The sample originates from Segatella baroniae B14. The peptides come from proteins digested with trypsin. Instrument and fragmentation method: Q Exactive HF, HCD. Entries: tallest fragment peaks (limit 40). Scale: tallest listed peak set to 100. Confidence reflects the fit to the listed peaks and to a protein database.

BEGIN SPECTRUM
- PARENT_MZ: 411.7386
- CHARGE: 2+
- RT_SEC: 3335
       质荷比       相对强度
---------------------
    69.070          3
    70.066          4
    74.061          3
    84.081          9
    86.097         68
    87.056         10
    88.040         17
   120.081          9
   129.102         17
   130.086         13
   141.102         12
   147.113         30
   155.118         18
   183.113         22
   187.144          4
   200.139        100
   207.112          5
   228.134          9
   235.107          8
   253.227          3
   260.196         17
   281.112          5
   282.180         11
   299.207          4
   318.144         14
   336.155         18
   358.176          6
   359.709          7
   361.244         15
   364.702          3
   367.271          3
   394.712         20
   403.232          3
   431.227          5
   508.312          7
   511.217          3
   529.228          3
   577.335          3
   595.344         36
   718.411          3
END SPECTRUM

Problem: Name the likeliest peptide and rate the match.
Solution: NISFTIK [secure]

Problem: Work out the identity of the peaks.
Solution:
y_1	147.11
y_2	260.20
y_3	361.24
y_4	508.31
y_5	595.34
b_2	228.13
y_1-H2O	129.10
y_1-NH3	130.09
y_5-H2O	577.34
a_1	87.06
a_2	200.14
internal SF-CO	207.11
internal SF	235.11
internal SFT-H2O	318.14
internal SFT	336.16
T immonium	74.06
K-NH3 immonium	84.08
L/I immonium	86.10
F immonium	120.08

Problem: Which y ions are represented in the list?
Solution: y1, y2, y3, y4 and y5.

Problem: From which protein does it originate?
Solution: Fumarate reductase, iron-sulfur protein (frdB, D8DXM5), residues 4 to 10.

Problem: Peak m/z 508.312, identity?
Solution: Assignment for m/z 508.312: y_4, i.e. the last 4 residues (FTIK), charge 1+.